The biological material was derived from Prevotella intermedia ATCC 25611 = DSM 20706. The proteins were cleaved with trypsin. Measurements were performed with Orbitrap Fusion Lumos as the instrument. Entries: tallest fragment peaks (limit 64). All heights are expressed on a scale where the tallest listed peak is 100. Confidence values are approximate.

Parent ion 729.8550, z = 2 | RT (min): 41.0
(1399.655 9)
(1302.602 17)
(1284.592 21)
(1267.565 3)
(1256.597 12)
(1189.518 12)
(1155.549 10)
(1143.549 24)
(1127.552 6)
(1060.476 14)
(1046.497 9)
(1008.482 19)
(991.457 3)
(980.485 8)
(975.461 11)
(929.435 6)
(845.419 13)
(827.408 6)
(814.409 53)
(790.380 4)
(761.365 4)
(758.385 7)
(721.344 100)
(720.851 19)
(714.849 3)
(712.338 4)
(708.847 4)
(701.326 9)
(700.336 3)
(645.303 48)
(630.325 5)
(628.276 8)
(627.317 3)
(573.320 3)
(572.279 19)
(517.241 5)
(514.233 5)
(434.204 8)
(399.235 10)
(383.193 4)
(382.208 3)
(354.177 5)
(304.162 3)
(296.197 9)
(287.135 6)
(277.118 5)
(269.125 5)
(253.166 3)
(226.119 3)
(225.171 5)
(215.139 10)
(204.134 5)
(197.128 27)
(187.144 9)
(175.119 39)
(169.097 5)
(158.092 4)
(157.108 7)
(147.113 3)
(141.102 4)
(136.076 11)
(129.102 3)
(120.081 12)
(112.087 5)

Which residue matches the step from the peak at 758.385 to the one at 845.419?
The gap comes to 87.034. The residue that fits is serine (S), residue mass 87.032.

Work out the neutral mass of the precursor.
The calculation (m/z − 1.00728) × 2 returns 1457.695 Da.

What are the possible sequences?
RLEMDISYFER (confident, 99%)

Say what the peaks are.
175.119: y1+
304.162: y2+
701.326: y5+
814.409: y6+
929.435: y7+
1060.476: y8+
1189.518: y9+
1302.602: y10+
399.235: b3+
645.303: b5+
758.385: b6+
845.419: b7+
1008.482: b8+
1155.549: b9+
1284.592: b10+
157.108: y1-H2O+
158.092: y1-NH3+
287.135: y2-NH3+
434.204: y3-NH3+
253.166: b2-NH3+
382.208: b3-NH3+
628.276: b5-NH3+
827.408: b7-H2O+
991.457: b8-NH3+
1267.565: b10-NH3+
980.485: a8+
1127.552: a9+
1256.597: a10+
720.851: parent-H2O++
721.344: parent-NH3++
277.118: internal-FE
112.087: R-NH3 immonium
120.081: F immonium
136.076: Y immonium
Looks chimeric with: ITVPAGQYIM[Oxidation]YGK, charge 2, m/z 728.88; its peaks: y1+ 147.113, y2+ 204.134, b2+ 215.139, y4+ 514.233, y5+ 627.317, y6+ 790.380, y8+ 975.461, y9+ 1046.497, y10+ 1143.549